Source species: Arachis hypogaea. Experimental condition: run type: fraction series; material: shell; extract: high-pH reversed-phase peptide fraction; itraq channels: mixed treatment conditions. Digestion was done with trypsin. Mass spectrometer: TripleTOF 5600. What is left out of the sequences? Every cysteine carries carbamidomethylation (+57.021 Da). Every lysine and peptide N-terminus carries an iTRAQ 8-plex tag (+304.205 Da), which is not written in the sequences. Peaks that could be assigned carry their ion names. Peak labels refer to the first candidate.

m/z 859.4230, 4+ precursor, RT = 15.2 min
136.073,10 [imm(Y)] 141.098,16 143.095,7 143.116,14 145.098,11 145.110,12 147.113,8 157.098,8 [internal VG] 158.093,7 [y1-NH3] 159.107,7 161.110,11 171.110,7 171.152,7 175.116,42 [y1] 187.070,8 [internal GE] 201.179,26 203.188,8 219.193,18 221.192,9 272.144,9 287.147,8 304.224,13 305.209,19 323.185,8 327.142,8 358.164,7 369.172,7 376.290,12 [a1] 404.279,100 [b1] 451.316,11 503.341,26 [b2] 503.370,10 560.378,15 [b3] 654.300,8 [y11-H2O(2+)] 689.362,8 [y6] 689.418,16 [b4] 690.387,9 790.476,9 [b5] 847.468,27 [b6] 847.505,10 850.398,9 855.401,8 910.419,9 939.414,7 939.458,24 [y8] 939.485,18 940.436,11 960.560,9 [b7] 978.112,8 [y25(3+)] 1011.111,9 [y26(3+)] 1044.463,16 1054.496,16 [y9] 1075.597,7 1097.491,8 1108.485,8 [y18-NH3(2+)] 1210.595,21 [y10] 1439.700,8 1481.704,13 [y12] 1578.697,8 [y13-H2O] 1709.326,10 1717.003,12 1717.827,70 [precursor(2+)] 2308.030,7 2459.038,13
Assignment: VVGETGLNQENTEYDRDRDSYTNVAER
How sure: 99%
Chemical formula: C135[13C]7H224N43[15N]O55 | Bonds covered: 13 of 26 | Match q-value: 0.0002 | Residues the ladder does not order: N8-D15, R16-D17, S20-Y21, T22-E26